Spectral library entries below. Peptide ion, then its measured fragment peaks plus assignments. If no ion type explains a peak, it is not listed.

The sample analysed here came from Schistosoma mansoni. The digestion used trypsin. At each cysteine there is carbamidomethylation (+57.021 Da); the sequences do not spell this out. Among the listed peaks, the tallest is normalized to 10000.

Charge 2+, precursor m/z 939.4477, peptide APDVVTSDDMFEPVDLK
> 129.102 | 2179 "y1-H2O"
> 130.086 | 1160 "y1-NH3"
> 141.102 | 1135 "a2"
> 147.113 | 1665 "y1"
> 169.097 | 1335 "b2"
> 169.134 | 1066 "int PV-CO"
> 173.128 | 431 "int VT-CO"
> 183.113 | 431 "int VT-H2O"
> 185.092 | 731 "int PD-CO"
> 187.107 | 781 "int DV-CO"
> 197.128 | 1283 "int PV"
> 201.123 | 1327 "int VT"
> 213.087 | 6646 "int PD"
> 215.104 | 524 "int DV"
> 229.116 | 449 "int DL"
> 260.197 | 2054 "y2"
> 266.113 | 712 "b3-H2O"
> 277.118 | 502 "int FE"
> 284.123 | 7173 "b3"
> 312.154 | 8496 "int PDV"
> 318.091 | 439 "int SDD"
> 355.197 | 4487 "a4"
> 375.223 | 1611 "y3"
> 383.191 | 3850 "b4"
> 411.223 | 1242 "int PDVV"
> 419.140 | 640 "int TSDD"
> 425.240 | 1339 "int PVDL"
> 454.266 | 1685 "a5"
> 482.262 | 837 "b5"
> 571.345 | 10000 "y5"
> 682.382 | 997 "y6-H2O"
> 700.391 | 980 "y6"
> 847.457 | 694 "y7"
> 978.497 | 796 "y8"
> 1208.550 | 504 "y10"
> 1295.594 | 638 "y11"
> 1396.636 | 1390 "y12"
> 1495.689 | 695 "y13"
> 1496.703 | 1041 "y13 iso1"
Match confidence: 99%